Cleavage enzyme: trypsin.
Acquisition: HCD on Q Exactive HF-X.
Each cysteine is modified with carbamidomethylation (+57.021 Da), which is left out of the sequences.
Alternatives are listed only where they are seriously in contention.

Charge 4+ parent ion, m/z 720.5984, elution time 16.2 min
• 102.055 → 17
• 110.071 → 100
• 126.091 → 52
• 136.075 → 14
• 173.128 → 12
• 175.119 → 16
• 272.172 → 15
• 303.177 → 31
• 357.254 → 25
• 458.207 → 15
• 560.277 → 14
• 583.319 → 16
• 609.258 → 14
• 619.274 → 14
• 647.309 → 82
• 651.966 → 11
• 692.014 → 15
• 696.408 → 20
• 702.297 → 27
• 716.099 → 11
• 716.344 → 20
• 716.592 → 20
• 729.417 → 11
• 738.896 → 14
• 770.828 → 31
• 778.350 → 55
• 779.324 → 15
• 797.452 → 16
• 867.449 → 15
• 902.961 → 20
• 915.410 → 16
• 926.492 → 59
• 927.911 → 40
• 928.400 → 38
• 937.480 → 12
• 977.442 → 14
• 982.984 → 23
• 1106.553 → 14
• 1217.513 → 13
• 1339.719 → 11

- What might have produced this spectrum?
  TVRPELTEVGSK[+42.0106]HWAACHMSQEQR, 0.99

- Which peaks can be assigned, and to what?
  immonium E at 102.06; immonium H at 110.07; immonium K(ac)-17 at 126.09; a2 at 173.13; y1 at 175.12; y2 at 303.18; y7(2+) at 458.21; y4 at 560.28; b5 at 583.32; y10(2+) at 609.26; y5 at 647.31; y16(3+) at 651.97; b6 at 696.41; y11(2+) at 702.30; precursor-18(4+) at 716.10; precursor-17(4+) at 716.34; precursor-17(4+) isotope at 716.59; b13(2+) at 738.90; y12(2+) at 770.83; y6 at 778.35; b7 at 797.45; b15(2+) at 867.45; b16(2+) at 902.96; y7 at 915.41; b8 at 926.49; y15(2+) at 927.91; y16(2+) at 977.44; b17(2+) at 982.98; y10 at 1217.51; b12 at 1339.72

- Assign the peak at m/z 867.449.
  The peak at m/z 867.449 belongs to b15(2+), i.e. the first 15 residues (TVRPELTEVGSKHWA), charge 2+.